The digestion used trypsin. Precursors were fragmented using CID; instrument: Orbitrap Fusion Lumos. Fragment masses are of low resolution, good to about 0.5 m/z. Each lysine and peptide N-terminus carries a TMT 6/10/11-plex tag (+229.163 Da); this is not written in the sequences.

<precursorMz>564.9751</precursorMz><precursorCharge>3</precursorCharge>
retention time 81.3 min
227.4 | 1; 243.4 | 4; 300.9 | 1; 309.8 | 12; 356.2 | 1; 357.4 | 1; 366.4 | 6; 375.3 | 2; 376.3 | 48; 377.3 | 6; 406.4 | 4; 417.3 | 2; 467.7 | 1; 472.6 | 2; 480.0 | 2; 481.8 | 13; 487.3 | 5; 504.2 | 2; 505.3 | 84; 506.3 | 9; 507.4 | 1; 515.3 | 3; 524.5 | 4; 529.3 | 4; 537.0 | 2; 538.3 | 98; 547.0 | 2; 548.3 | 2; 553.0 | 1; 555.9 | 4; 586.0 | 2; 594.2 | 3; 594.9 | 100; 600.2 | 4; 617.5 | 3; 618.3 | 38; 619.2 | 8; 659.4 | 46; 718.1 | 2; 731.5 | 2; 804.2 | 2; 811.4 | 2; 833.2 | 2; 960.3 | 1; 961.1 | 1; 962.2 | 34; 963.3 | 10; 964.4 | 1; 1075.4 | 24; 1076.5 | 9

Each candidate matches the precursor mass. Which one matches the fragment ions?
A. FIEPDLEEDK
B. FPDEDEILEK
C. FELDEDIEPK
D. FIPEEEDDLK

B - FPDEDEILEK.

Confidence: 99%
Peak identities: 309.8 y3^2; 366.4 y4^2; 376.3 y1; 481.8 b6^2; 487.3 y2-18; 505.3 y2; 506.3 y2 iso1; 529.3 b7-18^2; 538.3 b7^2; 594.9 b8^2; 600.2 y3-18; 618.3 y3; 619.2 y3 iso1; 659.4 b9^2; 962.2 b6; 963.3 b6 iso1; 1075.4 b7; 1076.5 b7 iso1